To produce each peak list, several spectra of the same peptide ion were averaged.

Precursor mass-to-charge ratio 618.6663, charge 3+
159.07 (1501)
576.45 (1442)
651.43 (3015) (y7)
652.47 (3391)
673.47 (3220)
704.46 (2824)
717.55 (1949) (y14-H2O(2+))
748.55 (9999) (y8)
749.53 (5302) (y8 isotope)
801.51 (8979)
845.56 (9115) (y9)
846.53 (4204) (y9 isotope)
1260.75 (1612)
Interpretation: HAPPPHMLQPPPPAPAAK [0.60]

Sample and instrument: Taxonomy: Zea mays. Fragmentation: HCD. Low-resolution MS/MS; allow 0.5 m/z on fragment masses.